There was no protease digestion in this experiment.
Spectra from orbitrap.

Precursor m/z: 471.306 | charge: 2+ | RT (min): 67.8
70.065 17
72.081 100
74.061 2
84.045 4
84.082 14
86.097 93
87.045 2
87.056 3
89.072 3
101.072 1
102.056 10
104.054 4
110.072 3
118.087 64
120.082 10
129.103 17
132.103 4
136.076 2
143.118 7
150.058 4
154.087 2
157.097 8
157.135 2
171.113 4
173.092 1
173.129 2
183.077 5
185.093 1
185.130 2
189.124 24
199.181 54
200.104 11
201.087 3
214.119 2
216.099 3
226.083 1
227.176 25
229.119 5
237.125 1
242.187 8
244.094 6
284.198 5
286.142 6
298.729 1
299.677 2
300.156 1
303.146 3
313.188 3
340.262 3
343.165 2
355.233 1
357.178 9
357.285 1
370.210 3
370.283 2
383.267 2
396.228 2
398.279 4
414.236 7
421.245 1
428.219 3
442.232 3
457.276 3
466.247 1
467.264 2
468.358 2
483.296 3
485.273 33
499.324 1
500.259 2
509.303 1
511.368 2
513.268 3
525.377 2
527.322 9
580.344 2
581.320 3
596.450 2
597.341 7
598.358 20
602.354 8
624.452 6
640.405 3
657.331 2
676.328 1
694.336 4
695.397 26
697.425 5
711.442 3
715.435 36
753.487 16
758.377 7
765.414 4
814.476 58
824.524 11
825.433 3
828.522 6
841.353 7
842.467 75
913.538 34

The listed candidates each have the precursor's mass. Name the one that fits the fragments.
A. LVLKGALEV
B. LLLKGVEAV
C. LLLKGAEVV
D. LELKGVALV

Answer: B

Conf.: 99%
Labelled peaks: y1 = 118.087 | y2 = 189.124 | y6 = 602.354 | y7 = 715.435 | y8 = 828.522 | b2 = 227.176 | b3 = 340.262 | b4 = 468.358 | b5 = 525.377 | b6 = 624.452 | b7 = 753.487 | b8 = 824.524 | y2-H2O = 171.113 | y3-H2O = 300.156 | y7-H2O = 697.425 | a2 = 199.181 | a6 = 596.450 | int GV-CO = 129.103 | int GV = 157.097 | int EA-CO = 173.092 | int EA-H2O = 183.077 | int EA = 201.087 | int VE = 229.119 | int LK = 242.187 | int GVE = 286.142 | int GVEA = 357.178 | int LKGV = 398.279 | int KGVE = 414.236 | V immonium = 72.081 | E-H2O immonium = 84.045 | K-NH3 immonium = 84.082 | L/I immonium = 86.097 | E immonium = 102.056